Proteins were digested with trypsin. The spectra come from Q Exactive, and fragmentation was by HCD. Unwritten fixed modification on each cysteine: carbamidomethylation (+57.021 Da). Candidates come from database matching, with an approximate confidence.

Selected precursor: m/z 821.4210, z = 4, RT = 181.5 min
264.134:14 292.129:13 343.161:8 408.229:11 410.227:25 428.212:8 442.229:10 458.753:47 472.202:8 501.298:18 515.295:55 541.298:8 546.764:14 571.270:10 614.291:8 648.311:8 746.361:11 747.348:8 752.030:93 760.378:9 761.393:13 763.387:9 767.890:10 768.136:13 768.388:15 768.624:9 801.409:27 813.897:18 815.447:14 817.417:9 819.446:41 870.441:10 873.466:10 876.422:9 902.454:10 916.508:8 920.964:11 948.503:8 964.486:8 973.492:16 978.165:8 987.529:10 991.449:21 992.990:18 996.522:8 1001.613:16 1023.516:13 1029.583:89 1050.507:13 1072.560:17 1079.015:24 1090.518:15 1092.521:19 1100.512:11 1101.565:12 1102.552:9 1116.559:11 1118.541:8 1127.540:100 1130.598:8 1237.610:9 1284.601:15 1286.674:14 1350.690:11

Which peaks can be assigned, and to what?
410.227	b(7) 2+
458.753	b(8) 2+
515.295	b(9) 2+
614.291	y(11) 2+
648.311	y(6)
752.030	y(22) 3+
761.393	y(7)
767.890	y(29) 4+
768.136	y(29) 4+ isotope
768.388	y(29) 4+ 2nd isotope
813.897	y(15) 2+
819.446	b(7)
870.441	y(16) 2+
876.422	y(8)
920.964	y(17) 2+
964.486	y(18) 2+
991.449	y(9)
992.990	y(19) 2+
1023.516	y(29) 3+
1029.583	b(9)
1050.507	y(20) 2+
1079.015	y(21) 2+
1090.518	y(10)
1118.541	y(22)-H2O 2+
1127.540	y(22) 2+
1284.601	y(12)

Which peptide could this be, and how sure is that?
ITHDRPVPLPGDGSTITQLGHVDDLAEAMAR (0.99)